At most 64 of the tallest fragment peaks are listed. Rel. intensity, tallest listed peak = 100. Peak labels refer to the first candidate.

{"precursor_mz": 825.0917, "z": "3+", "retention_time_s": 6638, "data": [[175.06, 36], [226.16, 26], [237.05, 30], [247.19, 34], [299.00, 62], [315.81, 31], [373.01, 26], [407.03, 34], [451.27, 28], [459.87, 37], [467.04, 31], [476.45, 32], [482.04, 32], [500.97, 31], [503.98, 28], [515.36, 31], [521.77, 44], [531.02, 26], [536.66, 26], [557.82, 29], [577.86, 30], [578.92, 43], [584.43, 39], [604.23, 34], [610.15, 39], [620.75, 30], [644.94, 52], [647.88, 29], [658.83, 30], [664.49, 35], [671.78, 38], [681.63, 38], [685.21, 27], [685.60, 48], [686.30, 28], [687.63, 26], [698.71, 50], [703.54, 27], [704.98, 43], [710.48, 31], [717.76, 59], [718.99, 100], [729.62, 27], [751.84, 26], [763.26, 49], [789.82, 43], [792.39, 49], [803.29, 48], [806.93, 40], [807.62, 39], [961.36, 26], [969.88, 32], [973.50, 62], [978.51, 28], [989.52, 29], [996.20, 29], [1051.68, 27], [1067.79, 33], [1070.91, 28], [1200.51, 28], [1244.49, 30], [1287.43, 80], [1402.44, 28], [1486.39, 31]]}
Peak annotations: y11++ = 658.83; y17++ = 969.88; y19++ +TT = 1070.91; b13++ = 718.99; b19+++ = 698.71; b10++ or y13+++ = 515.36; y17-H2O++ or y17-NH3++ = 961.36
Sequence: NAFTTPIGKVEYDDKGDLKSFK [60%]; alternatively anything else [40%]

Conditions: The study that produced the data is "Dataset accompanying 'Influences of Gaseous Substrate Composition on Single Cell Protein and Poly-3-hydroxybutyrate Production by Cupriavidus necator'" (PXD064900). Organism: Cupriavidus necator H16. Recorded for this sample: strain: H16 (ATCC 17699); material: cell pellet; medium: defined minimal medium DSM 55 modified. Proteins were cut into peptides with trypsin. The spectra were recorded on Orbitrap Fusion Lumos. Fragments were measured at unit resolution, so match them within 0.5 m/z.